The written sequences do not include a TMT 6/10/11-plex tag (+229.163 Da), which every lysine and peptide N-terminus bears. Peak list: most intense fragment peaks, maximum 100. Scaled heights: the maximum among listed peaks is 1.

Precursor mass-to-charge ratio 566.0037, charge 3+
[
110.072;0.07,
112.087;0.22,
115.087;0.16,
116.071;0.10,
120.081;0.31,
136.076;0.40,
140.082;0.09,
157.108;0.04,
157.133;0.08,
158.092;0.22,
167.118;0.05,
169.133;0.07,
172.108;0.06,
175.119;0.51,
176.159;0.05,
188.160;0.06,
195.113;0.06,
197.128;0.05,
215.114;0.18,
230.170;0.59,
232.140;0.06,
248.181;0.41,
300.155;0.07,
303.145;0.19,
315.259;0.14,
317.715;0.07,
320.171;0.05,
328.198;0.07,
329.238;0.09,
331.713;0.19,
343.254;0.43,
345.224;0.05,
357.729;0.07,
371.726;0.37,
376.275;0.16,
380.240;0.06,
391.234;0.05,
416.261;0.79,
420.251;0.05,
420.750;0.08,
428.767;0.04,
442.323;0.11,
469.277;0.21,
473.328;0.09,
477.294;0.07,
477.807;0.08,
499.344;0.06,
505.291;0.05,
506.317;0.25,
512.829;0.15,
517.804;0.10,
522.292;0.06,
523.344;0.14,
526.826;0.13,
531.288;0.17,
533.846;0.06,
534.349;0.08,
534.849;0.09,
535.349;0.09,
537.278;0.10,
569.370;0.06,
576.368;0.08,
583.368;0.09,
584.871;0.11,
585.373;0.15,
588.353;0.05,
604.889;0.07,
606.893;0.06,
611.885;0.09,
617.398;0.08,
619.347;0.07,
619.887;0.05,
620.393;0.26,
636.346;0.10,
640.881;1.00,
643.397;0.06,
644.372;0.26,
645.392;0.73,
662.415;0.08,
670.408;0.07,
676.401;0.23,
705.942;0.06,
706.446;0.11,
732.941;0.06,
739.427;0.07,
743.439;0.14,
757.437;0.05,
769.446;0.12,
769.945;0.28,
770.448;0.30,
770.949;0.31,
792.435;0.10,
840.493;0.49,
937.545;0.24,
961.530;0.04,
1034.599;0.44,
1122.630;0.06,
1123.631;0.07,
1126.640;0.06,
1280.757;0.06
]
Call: LYRPPPVLDALGR
Probability correct: 99%
Elemental formula: C76[13C]4H131N20[15N]O19
Backbone bonds with an ion: 12 of 12
Protein match: Stalled ribosome sensor GCN1 (GCN1, A0A3Q2I112)
Protein positions: 1209-1221
Matched peaks: 175.119 y1 +R, 232.140 y2 +G, 345.224 y3 +L, 416.261 y4 +A, 531.288 y5 +D, 644.372 y6 +L, 743.439 y7 +V, 840.493 y8 +P, 420.750 y8^2, 937.545 y9 +P, 469.277 y9^2, 1034.599 y10 +P, 517.804 y10^2, 343.254 b1 +L, 506.317 b2 +Y, 662.415 b3 +R, 331.713 b3^2, 380.240 b4^2 +P, 428.767 b5^2 +P, 477.294 b6^2 +P, 526.826 b7^2 +V, 583.368 b8^2 +L, 1280.757 b9 +D, 640.881 b9^2, 676.401 b10^2 +A, 732.941 b11^2 +L, 157.108 y1-H2O, 158.092 y1-NH3, 215.114 y2-NH3, 328.198 y3-NH3, 645.392 b3-NH3, 371.726 b4-NH3^2, 420.251 b5-NH3^2, 315.259 a1, 167.118 int(PP-CO), 169.133 int(PV-CO), 195.113 int(PP), 197.128 int(PV), 300.155 int(LDA), 320.171 int(YR), 391.234 int(PPPV), 522.292 int(PPVLD), 619.347 int(PPPVLD), 112.087 Imm-R-NH3, 136.076 Imm-Y, 230.170 whole tag

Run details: Sample origin: Equus caballus. Sample conditions: strain: Warmblood; material: gluteus medius muscle; mixed groups: myofibrillar myopathy and control horses in one TMT10 set; extract: RIPA buffer protein extract, tryptic peptides. Digest: trypsin. The data come from Q Exactive HF.